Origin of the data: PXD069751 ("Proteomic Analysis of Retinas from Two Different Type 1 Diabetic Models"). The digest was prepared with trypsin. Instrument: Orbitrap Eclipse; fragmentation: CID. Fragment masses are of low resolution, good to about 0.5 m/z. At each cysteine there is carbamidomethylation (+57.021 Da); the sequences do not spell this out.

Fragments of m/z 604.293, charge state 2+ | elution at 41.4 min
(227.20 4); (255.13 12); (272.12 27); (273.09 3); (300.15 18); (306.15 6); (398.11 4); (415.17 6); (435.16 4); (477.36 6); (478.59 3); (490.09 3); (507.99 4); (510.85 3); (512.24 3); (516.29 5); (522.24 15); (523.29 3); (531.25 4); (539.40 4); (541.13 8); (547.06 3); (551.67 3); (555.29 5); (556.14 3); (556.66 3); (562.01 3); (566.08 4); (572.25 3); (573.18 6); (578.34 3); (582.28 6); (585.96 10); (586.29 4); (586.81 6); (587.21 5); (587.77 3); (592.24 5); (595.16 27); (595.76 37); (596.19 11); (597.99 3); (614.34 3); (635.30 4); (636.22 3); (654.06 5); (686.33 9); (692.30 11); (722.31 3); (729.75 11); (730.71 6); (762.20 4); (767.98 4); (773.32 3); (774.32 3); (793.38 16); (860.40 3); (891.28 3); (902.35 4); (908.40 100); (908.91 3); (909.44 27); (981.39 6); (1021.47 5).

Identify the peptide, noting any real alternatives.
WIDTGLSEMR [confident]

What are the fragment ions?
306.15,y2 +MR
435.16,y3 +E
522.24,y4 +S
635.30,y5 +L
692.30,y6 +G
793.38,y7 +T
908.40,y8 +D
1021.47,y9 +I
300.15,b2 +WI
415.17,b3 +D
516.29,b4 +T
573.18,b5 +G
686.33,b6 +L
773.32,b7 +S
902.35,b8 +E
555.29,b5-H2O
272.12,a2
595.76,precursor-H2O(2+)
523.29,y4 13C

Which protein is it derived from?
Alpha-crystallin B chain (Cryab, P23927), residues 60 to 69.